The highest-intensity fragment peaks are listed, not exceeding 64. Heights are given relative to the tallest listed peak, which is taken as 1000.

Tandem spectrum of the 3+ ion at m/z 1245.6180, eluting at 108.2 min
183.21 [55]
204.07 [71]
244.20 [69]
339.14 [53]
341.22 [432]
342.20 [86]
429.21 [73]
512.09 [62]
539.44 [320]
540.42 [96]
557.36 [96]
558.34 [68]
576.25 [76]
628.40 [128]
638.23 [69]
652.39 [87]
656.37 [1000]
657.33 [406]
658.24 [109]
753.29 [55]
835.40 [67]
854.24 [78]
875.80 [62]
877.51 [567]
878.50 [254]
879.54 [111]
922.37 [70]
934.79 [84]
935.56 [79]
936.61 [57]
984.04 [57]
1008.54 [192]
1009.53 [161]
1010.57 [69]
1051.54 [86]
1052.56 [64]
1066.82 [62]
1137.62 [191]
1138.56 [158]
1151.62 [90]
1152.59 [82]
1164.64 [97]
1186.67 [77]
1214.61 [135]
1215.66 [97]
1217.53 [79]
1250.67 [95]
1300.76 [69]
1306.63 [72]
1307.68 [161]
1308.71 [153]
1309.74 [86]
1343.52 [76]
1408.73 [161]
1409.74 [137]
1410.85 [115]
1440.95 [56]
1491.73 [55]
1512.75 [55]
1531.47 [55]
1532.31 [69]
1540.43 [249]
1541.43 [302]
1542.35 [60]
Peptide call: KAEEVVPPAMYQFSQYVCQQTGLEMPQLPTPPK
Match probability: 99%
Also possible: none
Mods: none
Theoretical neutral mass: 3733.8194 Da
Error: +3.4 ppm
Explained intensity: 63%
Bonds covered: 15 of 32
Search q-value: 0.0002
Precursor neutral mass: 3733.832 Da
What each peak is: y2 (244.20), y3 (341.22), y5 (539.44), y6 (652.39), y8 (877.51), y9 (1008.54), y10 (1137.62), y11 (1250.67), y12 (1307.68), y13 (1408.73), y26^2 (1491.73), y27^2 (1540.43), b5 (557.36), b6 (656.37), b7 (753.29), b10 (1052.56), b16^2 (934.79), b21^2 (1214.61), b2-NH3 (183.21), a6 (628.40), y5+i (540.42), b6+i (657.33), y8+i (878.50), y10+i (1138.56), y12+i (1308.71), y13+i (1409.74)

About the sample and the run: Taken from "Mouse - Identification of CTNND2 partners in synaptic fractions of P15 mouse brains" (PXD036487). Sample organism: Mus musculus. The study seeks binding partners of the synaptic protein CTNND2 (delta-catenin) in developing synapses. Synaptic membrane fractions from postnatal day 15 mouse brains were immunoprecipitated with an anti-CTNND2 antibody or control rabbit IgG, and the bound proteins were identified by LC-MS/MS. For digestion, trypsin was used. Precursors were fragmented using HCD; instrument: Orbitrap Fusion. Fragment tolerance: 0.5 m/z.